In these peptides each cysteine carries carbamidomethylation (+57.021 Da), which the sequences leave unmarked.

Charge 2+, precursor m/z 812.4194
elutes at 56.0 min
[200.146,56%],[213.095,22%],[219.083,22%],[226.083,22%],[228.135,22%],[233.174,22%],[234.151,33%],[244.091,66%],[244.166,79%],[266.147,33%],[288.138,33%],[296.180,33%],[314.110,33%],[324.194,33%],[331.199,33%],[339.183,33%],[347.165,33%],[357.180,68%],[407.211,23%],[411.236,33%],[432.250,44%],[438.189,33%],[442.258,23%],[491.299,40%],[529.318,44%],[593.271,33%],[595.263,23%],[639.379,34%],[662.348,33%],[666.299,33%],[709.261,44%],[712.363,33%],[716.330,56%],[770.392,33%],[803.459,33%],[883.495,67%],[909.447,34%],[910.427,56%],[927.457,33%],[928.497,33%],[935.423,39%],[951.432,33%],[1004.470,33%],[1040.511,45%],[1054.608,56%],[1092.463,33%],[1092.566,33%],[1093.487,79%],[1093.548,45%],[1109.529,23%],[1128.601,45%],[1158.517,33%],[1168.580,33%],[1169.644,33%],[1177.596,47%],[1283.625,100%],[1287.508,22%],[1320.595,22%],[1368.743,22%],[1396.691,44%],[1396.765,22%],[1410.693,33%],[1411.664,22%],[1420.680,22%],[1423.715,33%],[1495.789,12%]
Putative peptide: QVIDQIQTGYFSPK
How sure: almost certain
Alternative assignments: none found
Matched intensity: 19%; Bonds covered: 7 of 13; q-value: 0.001
Assigned peaks: b2 228.14, y2 244.17, b3-NH3 324.19, y3 331.20, y8-H2O 909.45, y8-NH3 910.43, y8 927.46, y10 1168.58, y11 1283.63, y12 1396.69, y13 1495.79

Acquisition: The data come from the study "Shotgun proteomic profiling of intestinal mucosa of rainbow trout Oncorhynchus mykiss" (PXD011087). The origin of the sample is Oncorhynchus mykiss. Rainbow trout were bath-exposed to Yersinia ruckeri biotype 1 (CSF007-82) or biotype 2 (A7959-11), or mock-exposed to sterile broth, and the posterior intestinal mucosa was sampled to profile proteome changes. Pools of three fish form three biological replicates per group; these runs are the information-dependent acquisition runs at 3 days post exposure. Conditions of this sample: material: posterior intestinal mucosa; treatment: Yersinia ruckeri biotype 2 (A7959-11) bath exposure; time: 3 days post exposure; extract: FASP tryptic digest. Cleaved with trypsin. Acquired on TripleTOF 5600.